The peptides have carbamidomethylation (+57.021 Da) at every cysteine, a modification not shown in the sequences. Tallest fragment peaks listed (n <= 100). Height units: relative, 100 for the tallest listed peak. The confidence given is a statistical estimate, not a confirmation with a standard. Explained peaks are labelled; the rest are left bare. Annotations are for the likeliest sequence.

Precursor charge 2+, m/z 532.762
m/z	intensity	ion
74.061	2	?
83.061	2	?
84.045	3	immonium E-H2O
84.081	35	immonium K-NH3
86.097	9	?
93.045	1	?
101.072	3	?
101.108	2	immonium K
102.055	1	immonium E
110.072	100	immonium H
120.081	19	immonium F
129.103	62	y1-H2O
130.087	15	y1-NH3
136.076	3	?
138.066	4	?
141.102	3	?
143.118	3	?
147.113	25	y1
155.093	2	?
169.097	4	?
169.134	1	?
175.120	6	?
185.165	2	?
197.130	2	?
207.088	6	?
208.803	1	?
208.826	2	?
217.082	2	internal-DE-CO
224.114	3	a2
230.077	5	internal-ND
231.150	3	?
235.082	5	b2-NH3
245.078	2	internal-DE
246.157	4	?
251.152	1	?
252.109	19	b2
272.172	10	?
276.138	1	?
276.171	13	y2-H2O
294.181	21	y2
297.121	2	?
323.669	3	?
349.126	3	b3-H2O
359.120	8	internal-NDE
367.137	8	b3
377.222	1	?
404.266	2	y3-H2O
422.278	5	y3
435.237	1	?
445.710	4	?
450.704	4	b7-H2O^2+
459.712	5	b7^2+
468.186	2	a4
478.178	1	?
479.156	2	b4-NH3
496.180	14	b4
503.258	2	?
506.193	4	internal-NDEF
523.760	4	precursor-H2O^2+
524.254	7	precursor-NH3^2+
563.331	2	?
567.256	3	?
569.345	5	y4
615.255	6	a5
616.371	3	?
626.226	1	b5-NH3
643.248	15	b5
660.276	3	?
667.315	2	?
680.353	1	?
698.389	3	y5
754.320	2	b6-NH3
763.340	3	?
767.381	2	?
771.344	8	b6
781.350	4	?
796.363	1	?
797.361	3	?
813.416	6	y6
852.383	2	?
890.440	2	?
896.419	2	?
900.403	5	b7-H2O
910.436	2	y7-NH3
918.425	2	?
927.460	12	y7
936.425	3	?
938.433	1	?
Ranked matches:
1) HNDEFKFK - very strong, 99%
Chemical formula: C49H69N13O14
Calculated monoisotopic mass: 1063.5087 Da
Matched intensity: 78%
Cleavages seen: 7 of 7
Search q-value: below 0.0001

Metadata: Species of origin: Burkholderia sp. H5.7(2011). Two Burkholderia strains isolated from uranium-contaminated soil were grown in microcosms with or without uranyl nitrate to study how they cope with uranium stress. Cell proteomes from treated and untreated cultures at day 1, the time of maximum uranium depletion, were compared by label-free shotgun proteomics alongside genome sequencing. Sample conditions: strain: SRS-46; genome: SAMN08567954; material: cells; treatment: untreated (no uranium); dose: 0 µM uranium; time: 1 day; medium: 4 M medium with 0.04% yeast extract. Enzymatic digestion was performed using trypsin. Spectra were acquired on Q Exactive.